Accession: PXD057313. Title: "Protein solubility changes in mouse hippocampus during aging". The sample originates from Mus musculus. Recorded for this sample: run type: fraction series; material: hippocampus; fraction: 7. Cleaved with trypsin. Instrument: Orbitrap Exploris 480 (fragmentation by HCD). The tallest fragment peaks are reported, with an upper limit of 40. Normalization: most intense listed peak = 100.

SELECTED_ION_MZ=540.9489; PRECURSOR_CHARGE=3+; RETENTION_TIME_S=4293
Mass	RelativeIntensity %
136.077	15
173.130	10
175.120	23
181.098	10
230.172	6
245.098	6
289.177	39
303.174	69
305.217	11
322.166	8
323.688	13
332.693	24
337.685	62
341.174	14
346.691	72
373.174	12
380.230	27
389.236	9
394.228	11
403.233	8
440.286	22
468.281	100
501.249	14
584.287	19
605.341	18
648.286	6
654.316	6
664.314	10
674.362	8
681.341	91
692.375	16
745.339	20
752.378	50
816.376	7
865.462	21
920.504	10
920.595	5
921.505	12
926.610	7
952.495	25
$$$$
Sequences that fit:
1. (+304.21)-YHSLAPM(+15.99)YYR | confident
Modifications: a TMTpro tag on the N-terminus and oxidation on M7
Precursor mass error: +9.7 ppm
Share of listed intensity explained: 78%
Bonds covered: 8 of 9
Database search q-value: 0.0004
Precursor neutral mass: 1619.825 Da
Order not fixed by the main ion series: none
Explained peaks: 136.077 = Y immonium; 175.120 = y1; 245.098 = int(PM(+15.99)); 303.174 = b2++; 305.217 = tag ion; 337.685 = b3-H2O++; 341.174 = y5-CH4SO++; 346.691 = b3++; 373.174 = y5++; 394.228 = b4-H2O++; 403.233 = b4++; 440.286 = a1; 468.281 = b1; 501.249 = y3; 584.287 = y4-CH4SO; 605.341 = b2; 648.286 = y4; 674.362 = b3-H2O; 681.341 = y5-CH4SO; 692.375 = b3; 745.339 = y5; 752.378 = y6-CH4SO; 816.376 = y6; 865.462 = y7-CH4SO; 952.495 = y8-CH4SO